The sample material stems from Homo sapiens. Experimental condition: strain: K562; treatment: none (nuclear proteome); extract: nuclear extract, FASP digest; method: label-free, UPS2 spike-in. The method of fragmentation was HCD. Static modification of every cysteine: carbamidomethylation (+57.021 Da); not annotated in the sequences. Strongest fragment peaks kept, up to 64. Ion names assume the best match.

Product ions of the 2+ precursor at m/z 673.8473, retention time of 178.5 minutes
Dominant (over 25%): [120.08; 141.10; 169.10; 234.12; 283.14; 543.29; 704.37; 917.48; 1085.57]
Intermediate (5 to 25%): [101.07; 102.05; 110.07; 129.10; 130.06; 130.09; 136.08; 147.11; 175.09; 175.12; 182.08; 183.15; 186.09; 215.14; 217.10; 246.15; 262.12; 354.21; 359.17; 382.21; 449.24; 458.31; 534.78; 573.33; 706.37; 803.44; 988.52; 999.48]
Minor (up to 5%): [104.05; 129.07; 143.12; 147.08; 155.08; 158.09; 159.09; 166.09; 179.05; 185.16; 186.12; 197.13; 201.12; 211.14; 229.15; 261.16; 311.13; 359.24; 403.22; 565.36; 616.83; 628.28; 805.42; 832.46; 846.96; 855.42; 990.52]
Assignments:
imm(M)	104.05
imm(F)	120.08
internal-PA-CO	141.10
y1-NH3+	158.09
internal-PA	169.10
y1+	175.12
internal-AN	186.09
a2+	234.12
y2+	246.15
b2+	262.12
internal-PAN	283.14
b3+	359.17
y3+	359.24
internal-PANV	382.21
y4+	458.31
y10-NH3++	534.78
y10++	543.29
y5+	573.33
y11++	616.83
internal-PANVMD	628.28
y6+	704.37
y7+	803.44
y8+	917.48
y9+	988.52
y10+	1085.57
Possible peptides: {"NFPANVMDVIAR": 0.99}
Mods: none
Calculated monoisotopic mass: 1345.6813 Da
Error: -0.9 ppm
Cleavages seen: 11 of 11
Protein match: Probable ATP-dependent RNA helicase DDX5 (DDX5, P17844)